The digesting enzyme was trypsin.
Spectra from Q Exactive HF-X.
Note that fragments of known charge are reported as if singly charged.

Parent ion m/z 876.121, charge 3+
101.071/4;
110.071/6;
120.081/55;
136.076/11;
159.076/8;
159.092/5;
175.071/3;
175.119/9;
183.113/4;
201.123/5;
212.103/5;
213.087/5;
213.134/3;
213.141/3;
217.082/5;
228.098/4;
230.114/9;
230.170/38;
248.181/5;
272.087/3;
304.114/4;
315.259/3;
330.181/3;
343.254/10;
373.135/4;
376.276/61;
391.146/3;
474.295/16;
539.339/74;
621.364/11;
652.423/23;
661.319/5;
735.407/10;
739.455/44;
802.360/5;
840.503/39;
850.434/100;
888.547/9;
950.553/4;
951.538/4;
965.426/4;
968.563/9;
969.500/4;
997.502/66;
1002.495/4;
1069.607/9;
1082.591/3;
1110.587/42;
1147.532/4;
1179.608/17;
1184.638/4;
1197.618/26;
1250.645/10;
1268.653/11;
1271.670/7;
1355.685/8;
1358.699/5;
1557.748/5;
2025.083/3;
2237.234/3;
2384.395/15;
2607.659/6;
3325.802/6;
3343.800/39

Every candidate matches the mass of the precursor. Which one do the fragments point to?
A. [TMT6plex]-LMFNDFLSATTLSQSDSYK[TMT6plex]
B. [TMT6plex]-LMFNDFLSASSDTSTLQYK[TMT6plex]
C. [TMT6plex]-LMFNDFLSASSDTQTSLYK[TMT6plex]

Answer: C
Matched b and y fragment ions: 12 for A, 18 for B and 21 for C.

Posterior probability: 99%
Fragment ions:
immonium Q 101.071
immonium F 120.081
immonium Y 136.076
internal-SA 159.076
internal-SS 175.071
internal-LS-18 183.113
internal-LS 201.123
internal-TQ-18 212.103
internal-DT 217.082
internal-TQ 230.114
cleaved tag 230.170
internal-SDT 304.114
a1 315.259
b1 343.254
y1 376.276
internal-SSDT 391.146
b2 474.295
y2 539.339
b3 621.364
y3 652.423
b4 735.407
y4 739.455
y5 840.503
b5 850.434
y6-18 950.553
y6-17 951.538
y6 968.563
a6 969.500
b6 997.502
y7 1069.607
a7 1082.591
b7 1110.587
b8-18 1179.608
y8 1184.638
b8 1197.618
b9-18 1250.645
b9 1268.653
y9 1271.670
b10 1355.685
y10 1358.699
b12 1557.748